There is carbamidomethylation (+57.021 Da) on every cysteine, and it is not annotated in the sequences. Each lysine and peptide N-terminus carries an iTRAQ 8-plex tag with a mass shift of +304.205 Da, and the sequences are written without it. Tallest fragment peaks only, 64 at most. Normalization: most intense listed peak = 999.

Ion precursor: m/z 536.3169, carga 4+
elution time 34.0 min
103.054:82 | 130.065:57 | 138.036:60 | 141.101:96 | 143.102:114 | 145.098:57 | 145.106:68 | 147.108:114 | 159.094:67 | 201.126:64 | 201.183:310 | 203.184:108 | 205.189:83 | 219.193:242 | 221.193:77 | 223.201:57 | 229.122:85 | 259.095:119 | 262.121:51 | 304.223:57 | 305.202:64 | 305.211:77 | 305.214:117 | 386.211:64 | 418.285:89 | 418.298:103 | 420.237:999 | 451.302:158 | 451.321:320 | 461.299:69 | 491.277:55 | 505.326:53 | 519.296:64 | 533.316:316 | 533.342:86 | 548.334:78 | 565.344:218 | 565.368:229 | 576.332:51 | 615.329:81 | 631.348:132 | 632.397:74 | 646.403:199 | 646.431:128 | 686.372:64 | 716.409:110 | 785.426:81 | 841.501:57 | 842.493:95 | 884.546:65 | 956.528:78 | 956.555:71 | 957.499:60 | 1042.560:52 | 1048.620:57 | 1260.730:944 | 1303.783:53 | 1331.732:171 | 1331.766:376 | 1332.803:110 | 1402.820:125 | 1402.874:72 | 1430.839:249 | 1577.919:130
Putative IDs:
  DLLFVRPDAVFNK (0.99)
Modified residues: only the fixed ones
Calculated mass: 2141.2458 Da
Matched intensity: 46%
Backbone bonds with an ion: 8 of 12
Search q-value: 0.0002
From protein: glucose-6-phosphate 1-epimerase (Ahy_Scaffold1g106747, A0A444WRX1)
Protein's organism: Arachis hypogaea
Precursor neutral mass: 2141.238 Da
Residues whose order the peaks leave open: F4-D8
What each peak is: 420.237: b1 | 1260.730: b8 | 1331.766: b9 | 451.321: y1 | 533.316: b2 | 1430.839: b10 | 565.368: y2 | 646.403: b3 | 1577.919: b11 | 305.214: cleaved tag | 548.334: y2-NH3 | 505.326: a2 | 262.121: internal FN

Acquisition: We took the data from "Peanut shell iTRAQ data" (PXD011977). Organism(s): Arachis hypogaea. Experimental condition: run type: fraction series; material: shell; extract: high-pH reversed-phase peptide fraction; itraq channels: mixed treatment conditions. The peptides come from proteins digested with trypsin. Data acquired on TripleTOF 5600.